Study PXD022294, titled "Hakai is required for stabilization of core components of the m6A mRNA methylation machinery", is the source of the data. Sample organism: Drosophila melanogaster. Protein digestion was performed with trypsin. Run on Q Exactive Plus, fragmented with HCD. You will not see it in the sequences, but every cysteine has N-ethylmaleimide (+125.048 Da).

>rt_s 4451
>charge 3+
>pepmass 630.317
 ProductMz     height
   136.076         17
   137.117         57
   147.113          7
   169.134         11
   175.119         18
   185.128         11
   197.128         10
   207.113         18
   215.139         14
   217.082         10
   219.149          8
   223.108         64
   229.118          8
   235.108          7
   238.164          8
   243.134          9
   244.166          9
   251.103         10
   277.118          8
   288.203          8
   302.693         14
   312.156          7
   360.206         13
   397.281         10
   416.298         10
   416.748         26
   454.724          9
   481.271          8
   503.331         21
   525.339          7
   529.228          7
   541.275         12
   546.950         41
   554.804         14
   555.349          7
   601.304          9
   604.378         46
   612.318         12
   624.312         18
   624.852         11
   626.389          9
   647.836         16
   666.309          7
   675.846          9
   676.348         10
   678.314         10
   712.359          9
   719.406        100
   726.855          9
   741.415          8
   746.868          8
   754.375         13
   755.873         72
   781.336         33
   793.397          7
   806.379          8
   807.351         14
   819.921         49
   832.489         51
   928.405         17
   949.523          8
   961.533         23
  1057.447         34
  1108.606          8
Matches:
* SYKSEADFEIDTSKLR (0.99)
Modifications: none | Elemental formula: C82H129N21O30 | Monoisotopic mass: 1887.9214 Da | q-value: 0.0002 | Observed mass: 1887.929 Da | Order not shown by the fragments: none
Explained peaks: y1 +R = 175.119; y2 +L = 288.203; y3 +K = 416.298; y4 +S = 503.331; y5 +T = 604.378; y5^2+ = 302.693; y6 +D = 719.406; y6^2+ = 360.206; y7 +I = 832.489; y7^2+ = 416.748; y8 +E = 961.533; y8^2+ = 481.271; y9 +F = 1108.606; y9^2+ = 554.804; y10^2+ +D = 612.318; y11^2+ +A = 647.836; y12^2+ +E = 712.359; y13^2+ +S = 755.873; y14^2+ +K = 819.921; y14^3+ = 546.950; y15^3+ +Y = 601.304; b2 +SY = 251.103; b6 = 666.309; b7 +D = 781.336; b8 +F = 928.405; b9 +E = 1057.447; b9^2+ = 529.228; y13-H2O^2+ = 746.868; a2 = 223.108; p-H2O^3+ = 624.312; int(EI-CO) = 215.139; int(SE) = 217.082; int(ID) = 229.118; int(EI) = 243.134; int(FE) = 277.118; imm Y = 136.076